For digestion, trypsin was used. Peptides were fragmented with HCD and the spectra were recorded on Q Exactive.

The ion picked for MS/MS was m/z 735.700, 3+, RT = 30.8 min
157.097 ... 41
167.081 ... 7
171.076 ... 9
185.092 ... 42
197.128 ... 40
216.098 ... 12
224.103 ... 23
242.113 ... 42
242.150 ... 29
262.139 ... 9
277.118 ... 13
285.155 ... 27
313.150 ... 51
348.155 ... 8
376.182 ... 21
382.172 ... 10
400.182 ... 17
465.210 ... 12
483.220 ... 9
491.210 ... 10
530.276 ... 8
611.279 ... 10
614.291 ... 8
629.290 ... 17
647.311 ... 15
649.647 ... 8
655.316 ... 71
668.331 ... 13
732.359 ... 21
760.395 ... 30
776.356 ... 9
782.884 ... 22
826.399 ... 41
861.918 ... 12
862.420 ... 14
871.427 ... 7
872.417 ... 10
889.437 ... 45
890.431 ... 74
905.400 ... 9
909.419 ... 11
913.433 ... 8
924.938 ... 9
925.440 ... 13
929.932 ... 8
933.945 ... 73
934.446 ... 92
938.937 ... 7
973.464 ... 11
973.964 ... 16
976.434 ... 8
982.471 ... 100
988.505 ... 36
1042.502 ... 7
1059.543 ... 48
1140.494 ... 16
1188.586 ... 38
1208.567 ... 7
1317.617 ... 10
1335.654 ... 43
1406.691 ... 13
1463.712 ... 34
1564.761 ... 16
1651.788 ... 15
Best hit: AAVPSGASTGAFEAVELRDNDK
Estimated probability: 99%
Lower-ranked matches: -
PTMs: none
Molecular formula: C93H149N27O35
Protein match: Enolase (eno, A3DBQ5)
Location: 38-59
Organism: Acetivibrio thermocellus
Precursor neutral mass: 2204.078 Da
Ions assigned:
* 262.139 = y2
* 376.182 = y3
* 491.210 = y4
* 647.311 = y5
* 760.395 = y6
* 889.437 = y7
* 988.505 = y8
* 1059.543 = y9
* 530.276 = y9^2
* 1188.586 = y10
* 1335.654 = y11
* 668.331 = y11^2
* 1406.691 = y12
* 1463.712 = y13
* 732.359 = y13^2
* 1564.761 = y14
* 782.884 = y14^2
* 1651.788 = y15
* 826.399 = y15^2
* 861.918 = y16^2
* 890.431 = y17^2
* 933.945 = y18^2
* 982.471 = y19^2
* 655.316 = y19^3
* 242.150 = b3
* 871.427 = y7-18
* 872.417 = y7-17
* 924.938 = y18-18^2
* 925.440 = y18-17^2
* 973.464 = y19-18^2
* 973.964 = y19-17^2
* 157.097 = PS-28 internal
* 167.081 = PS-18 internal
* 185.092 = PS internal
* 197.128 = VP internal
* 216.098 = SGA internal
* 224.103 = PSG-18 internal
* 242.113 = PSG internal
* 277.118 = FE internal
* 313.150 = PSGA internal
* 348.155 = AFE internal
* 400.182 = PSGAS internal
* 862.420 = y16^2 isotope
* 934.446 = y18^2 isotope